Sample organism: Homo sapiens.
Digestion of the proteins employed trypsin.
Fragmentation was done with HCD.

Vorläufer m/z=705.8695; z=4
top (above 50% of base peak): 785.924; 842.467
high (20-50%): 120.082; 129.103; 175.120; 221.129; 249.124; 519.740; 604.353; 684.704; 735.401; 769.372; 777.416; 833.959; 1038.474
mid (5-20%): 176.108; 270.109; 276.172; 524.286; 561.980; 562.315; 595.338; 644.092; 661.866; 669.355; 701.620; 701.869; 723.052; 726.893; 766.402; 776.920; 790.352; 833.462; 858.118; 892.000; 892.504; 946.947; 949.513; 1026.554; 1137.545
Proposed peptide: FTFKMNPGDVITFDNWRLLHGRR
P(correct): 0.99
Theoretical neutral mass: 2819.4442 Da
Intensity explained: 87%
Bond coverage: 11 of 22
Protein match: Gamma-butyrobetaine dioxygenase (BBOX1, O75936)
Residues: 328-350
Protein's organism: Homo sapiens
Stretches of unproven order: F1-T2, F3-K4, M5-N6, P7-G8, N15-R22
Assigned peaks:
- 120.082: Imm-F
- 175.120: y1+
- 221.129: a2+
- 249.124: b2+
- 270.109: internal PGD
- 276.172: internal FK
- 519.740: b9++
- 524.286: b4+
- 561.980: y13+++
- 562.315: y13+++ isotope
- 604.353: y9++
- 661.866: y10++
- 684.704: y17+++
- 701.620: precursor-NH3++++
- 701.869: precursor-NH3++++ isotope
- 726.893: y11-NH3++
- 735.401: y11++
- 766.402: y19+++
- 769.372: b6+
- 776.920: y12-H2O++
- 777.416: y12-NH3++
- 785.924: y12++
- 833.462: y13-H2O++
- 833.959: y13-NH3++
- 842.467: y13++
- 858.118: y21+++
- 892.000: y14++
- 892.504: y14++ isotope
- 949.513: y15++
- 1026.554: y17++
- 1038.474: b9+
- 1137.545: b10+